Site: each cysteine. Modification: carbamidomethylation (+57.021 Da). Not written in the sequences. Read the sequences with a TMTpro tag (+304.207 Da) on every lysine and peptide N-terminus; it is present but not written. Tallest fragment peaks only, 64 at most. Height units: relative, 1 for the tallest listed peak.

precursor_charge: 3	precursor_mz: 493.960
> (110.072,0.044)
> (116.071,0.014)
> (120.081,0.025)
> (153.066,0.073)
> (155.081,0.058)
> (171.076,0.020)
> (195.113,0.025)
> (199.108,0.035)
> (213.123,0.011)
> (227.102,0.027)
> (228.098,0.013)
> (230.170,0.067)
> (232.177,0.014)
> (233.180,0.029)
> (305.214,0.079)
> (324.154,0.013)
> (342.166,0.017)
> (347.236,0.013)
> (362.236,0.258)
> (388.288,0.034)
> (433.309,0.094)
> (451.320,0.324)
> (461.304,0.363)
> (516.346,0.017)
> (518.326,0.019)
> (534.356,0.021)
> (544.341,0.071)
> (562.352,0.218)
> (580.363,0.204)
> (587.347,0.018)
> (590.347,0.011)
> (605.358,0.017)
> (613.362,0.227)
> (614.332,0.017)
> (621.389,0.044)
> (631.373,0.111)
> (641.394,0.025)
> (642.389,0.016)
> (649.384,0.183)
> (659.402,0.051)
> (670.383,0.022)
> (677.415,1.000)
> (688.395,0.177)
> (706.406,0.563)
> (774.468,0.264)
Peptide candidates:
  GVTSGPPEK, 0.99
Modified residues: only the fixed ones | Formula: C53[13C]14H112N12[15N]4O20 | Theoretical neutral mass: 1478.8590 Da | Share of listed intensity explained: 85% | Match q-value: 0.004 | Species: Python bivittatus | Observed mass: 1478.858 Da | Stretches of unproven order: none
What each peak is:
| m/z | ion |
|---|---|
| 155.08 | internal GP |
| 195.11 | internal PP |
| 199.11 | internal PE-CO |
| 227.10 | internal PE |
| 305.21 | intact tag |
| 324.15 | internal PPE |
| 362.24 | b1 |
| 433.31 | a2 |
| 451.32 | y1 |
| 461.30 | b2 |
| 534.36 | a3 |
| 544.34 | b3-H2O |
| 562.35 | b3 |
| 580.36 | y2 |
| 621.39 | a4 |
| 631.37 | b4-H2O |
| 649.38 | b4 |
| 659.40 | y3-H2O |
| 677.42 | y3 |
| 688.40 | b5-H2O |
| 706.41 | b5 |
| 774.47 | y4 |

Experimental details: Material from Python bivittatus was analysed. Sample details: material: heart ventricle tissue; mixed: pooled feeding timepoints (TMT multiplex). Digest: trypsin. Data were collected on Q Exactive HF-X. Fragment m/z values are singly charged equivalents where a charge could be assigned, and as recorded otherwise.